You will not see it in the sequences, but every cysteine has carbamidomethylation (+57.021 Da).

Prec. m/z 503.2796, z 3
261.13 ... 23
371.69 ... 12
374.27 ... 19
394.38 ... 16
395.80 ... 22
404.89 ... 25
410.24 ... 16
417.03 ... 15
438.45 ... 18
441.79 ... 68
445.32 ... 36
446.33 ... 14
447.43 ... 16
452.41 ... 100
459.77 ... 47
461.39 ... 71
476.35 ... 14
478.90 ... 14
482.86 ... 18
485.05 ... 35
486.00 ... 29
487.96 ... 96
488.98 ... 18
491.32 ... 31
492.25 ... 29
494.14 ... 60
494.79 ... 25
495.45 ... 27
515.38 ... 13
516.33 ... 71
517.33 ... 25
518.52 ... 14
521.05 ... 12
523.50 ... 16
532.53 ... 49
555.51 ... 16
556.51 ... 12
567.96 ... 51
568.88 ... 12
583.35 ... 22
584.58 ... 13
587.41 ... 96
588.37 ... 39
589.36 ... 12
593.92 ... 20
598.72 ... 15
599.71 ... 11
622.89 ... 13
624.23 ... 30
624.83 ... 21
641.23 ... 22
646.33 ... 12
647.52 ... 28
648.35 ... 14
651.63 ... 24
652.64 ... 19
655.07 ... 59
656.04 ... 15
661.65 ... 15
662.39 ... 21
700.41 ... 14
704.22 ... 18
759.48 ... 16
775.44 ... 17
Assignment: PAHATTAASLAAALGGK
Confidence: firm, 99%
Close rivals: none
PTMs: none
Error: +1.0 ppm
Protein match: Uncharacterized protein (CHLRE_07g323450v5, A0A2K3DJ67)
Organism: Chlamydomonas reinhardtii
Order not fixed by the main ion series: P1-A8, G15-K17
Assigned peaks:
| m/z | ion |
|---|---|
| 261.13 | y(3) |
| 374.27 | y(4) |
| 394.38 | y(9)++ |
| 404.89 | b(9)++ |
| 445.32 | y(5) |
| 446.33 | y(5) iso1 |
| 461.39 | b(10)++ |
| 516.33 | y(6) |
| 517.33 | y(6) iso1 |
| 532.53 | b(12)++ |
| 567.96 | b(13)++ |
| 587.41 | y(7) |
| 588.37 | y(7) iso1 |
| 700.41 | y(8) |

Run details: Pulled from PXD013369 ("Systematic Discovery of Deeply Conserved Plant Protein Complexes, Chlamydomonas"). The sample was sourced from Chlamydomonas reinhardtii. Experimental condition: run type: fraction series; strain: UTEX 2337 (cell wall-less); material: whole cells; extract: nuclear extract (CelLytic PN kit); method: size exclusion fractionation (BioSep-SEC-s4000), Orbitrap Fusion; fraction: 27. Digestion protease: trypsin. Fragment masses are of low resolution, good to about 0.5 m/z.